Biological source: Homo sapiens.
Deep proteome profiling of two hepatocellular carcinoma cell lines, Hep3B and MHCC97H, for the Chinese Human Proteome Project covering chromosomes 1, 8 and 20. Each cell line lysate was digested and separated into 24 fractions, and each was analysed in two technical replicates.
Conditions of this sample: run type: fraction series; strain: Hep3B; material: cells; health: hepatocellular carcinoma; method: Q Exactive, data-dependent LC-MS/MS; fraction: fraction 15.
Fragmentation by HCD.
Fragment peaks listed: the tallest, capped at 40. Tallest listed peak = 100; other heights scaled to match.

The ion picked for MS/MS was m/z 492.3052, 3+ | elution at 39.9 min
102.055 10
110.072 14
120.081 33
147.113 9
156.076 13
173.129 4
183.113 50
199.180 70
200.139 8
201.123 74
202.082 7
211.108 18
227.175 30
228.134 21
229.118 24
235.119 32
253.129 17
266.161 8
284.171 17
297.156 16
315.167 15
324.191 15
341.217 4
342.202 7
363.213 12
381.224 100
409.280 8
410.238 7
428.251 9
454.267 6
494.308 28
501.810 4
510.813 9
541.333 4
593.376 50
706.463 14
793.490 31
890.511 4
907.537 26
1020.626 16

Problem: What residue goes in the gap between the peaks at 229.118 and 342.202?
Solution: Subtraction gives 113.084, which matches the residue mass of leucine or isoleucine (L/I) (113.084).

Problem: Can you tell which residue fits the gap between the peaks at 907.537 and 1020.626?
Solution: Observed difference: 113.089. Matching residue: leucine or isoleucine (L/I). Residue mass: 113.084.

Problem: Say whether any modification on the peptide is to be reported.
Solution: Negative.

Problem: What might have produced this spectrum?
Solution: EVLILNSIVLPHK, probability 99%

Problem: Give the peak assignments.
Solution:
102.055,a1
110.072,immonium H
147.113,y1
199.180,int(LI-CO)
200.139,int(LN-CO)
201.123,a2
202.082,int(NS)
211.108,b2-H2O
227.175,int(LI)
228.134,int(LN)
229.118,b2
235.119,int(PH)
266.161,y2-H2O
284.171,y2
297.156,int(LNS-H2O)
315.167,int(LNS)
324.191,b3-H2O
341.217,int(ILN)
342.202,b3
363.213,y3-H2O
381.224,y3
428.251,int(ILNS)
454.267,y8++
494.308,y4
501.810,y9-H2O++
510.813,y9++
593.376,y5
706.463,y6
793.490,y7
890.511,y8-NH3
907.537,y8
1020.626,y9

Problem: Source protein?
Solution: Mannose-1-phosphate guanylyltransferase regulatory subunit alpha (GMPPA, Q96IJ6), residues 396 to 408.